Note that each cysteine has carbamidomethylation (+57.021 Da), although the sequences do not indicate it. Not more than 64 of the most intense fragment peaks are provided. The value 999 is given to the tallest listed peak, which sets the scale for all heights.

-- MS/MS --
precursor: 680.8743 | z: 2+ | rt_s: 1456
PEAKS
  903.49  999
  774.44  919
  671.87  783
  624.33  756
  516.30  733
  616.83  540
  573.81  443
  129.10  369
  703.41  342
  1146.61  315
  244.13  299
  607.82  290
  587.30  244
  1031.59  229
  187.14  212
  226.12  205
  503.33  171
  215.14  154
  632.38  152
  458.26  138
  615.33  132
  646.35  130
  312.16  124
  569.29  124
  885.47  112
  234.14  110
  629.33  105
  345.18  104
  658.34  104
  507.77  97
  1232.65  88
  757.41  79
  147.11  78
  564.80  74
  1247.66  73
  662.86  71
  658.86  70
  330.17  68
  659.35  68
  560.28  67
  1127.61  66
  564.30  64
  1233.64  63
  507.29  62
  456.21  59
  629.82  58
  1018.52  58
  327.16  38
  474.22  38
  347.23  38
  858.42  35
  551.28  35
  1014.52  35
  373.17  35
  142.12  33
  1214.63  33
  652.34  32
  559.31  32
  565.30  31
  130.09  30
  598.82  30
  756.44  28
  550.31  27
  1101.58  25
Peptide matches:
- ITDKEAAERLSK - 99%
Precursor error: -1.3 ppm | Bond coverage: 10 of 11 | Protein: Regulation of nuclear pre-mRNA domain-containing protein 1B (RPRD1B, Q9NQG5) | Position in protein: 217-228 | Species: Homo sapiens | Stretches of unproven order: A7-E8
Matched peaks: 903.49 [y8], 774.44 [y7], 671.87 [p-H2O 2+], 624.33 [y11 2+], 516.30 [y9 2+], 573.81 [y10 2+], 129.10 [y1-H2O], 703.41 [y6], 1146.61 [y10], 244.13 [DK internal], 607.82 [b11 2+], 587.30 [b5], 1031.59 [y9], 187.14 [a2], 503.33 [y4], 215.14 [b2], 458.26 [b4], 615.33 [y11-H2O 2+], 312.16 [b3-H2O], 569.29 [b5-H2O], 885.47 [y8-H2O], 234.14 [y2], 345.18 [TDK internal], 658.34 [b6], 147.11 [y1], 564.80 [y10-H2O 2+], 1247.66 [y11], 330.17 [b3], 1127.61 [b10], 564.30 [b10 2+], 507.29 [y9-H2O 2+], 327.16 [TDK-H2O internal], 474.22 [TDKE internal], 347.23 [y3], 858.42 [b8], 1014.52 [b9], 373.17 [DKE internal], 1214.63 [b11], 559.31 [a5], 565.30 [y10-NH3 2+], 130.09 [y1-NH3], 598.82 [b11-H2O 2+], 756.44 [y7-H2O]

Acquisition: The sample material stems from Homo sapiens. Protease for the digest: trypsin. Note that fragmentation was by HCD.